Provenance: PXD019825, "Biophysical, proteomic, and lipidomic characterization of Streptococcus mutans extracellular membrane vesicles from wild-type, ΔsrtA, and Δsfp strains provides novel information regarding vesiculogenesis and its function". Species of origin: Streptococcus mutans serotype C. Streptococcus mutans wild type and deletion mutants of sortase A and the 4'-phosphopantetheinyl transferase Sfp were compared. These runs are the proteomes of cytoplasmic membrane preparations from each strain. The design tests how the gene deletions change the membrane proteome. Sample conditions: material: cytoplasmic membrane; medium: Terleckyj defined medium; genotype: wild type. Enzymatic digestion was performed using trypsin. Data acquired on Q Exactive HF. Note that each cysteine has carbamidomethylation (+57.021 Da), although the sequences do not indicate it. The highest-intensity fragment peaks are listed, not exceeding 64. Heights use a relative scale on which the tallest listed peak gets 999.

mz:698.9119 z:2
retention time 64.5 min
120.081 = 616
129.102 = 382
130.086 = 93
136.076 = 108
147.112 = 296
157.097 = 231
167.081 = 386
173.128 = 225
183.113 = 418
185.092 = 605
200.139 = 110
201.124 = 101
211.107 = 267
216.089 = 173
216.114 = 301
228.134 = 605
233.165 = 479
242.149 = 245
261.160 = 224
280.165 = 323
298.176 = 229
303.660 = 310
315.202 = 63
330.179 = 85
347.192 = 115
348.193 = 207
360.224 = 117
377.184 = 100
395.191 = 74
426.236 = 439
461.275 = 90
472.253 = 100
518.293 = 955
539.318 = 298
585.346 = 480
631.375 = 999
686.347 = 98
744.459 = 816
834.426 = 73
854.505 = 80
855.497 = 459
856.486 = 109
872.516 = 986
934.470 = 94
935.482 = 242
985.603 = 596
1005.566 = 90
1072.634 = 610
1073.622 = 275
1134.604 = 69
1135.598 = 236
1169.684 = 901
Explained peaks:
- 147.112: y1
- 360.224: y4
- 461.275: y5
- 518.293: y6
- 631.375: y7
- 744.459: y8
- 872.516: y9
- 985.603: y10
- 1072.634: y11
- 1169.684: y12
- 585.346: y12^2
- 228.134: b2
- 129.102: y1-H2O
- 130.086: y1-NH3
- 854.505: y9-H2O
- 855.497: y9-NH3
- 211.107: b2-NH3
- 395.191: b4-NH3
- 1134.604: b12-NH3
- 200.139: a2
- 157.097: int(GV)
- 167.081: int(PS-H2O)
- 173.128: int(SI-CO)
- 183.113: int(SI-H2O)
- 185.092: int(PS)
- 201.124: int(SI)
- 242.149: int(IQ)
- 280.165: int(PSI-H2O)
- 298.176: int(PSI)
- 426.236: int(PSIQ)
- 539.318: int(PSIQI)
Best hit: LNPSIQIIGTGGVK (prob. 99%)
PTMs: none
Formula: C62H109N17O19
Error: +0.5 ppm
Matched intensity: 75%
Cleavages seen: 10 of 13
Protein match: Dihydroorotate dehydrogenase (pyrD, A0AAX1JZC7)
Position in protein: 238-251
Organism: Streptococcus mutans
Stretches of unproven order: L1-N2, G11-V13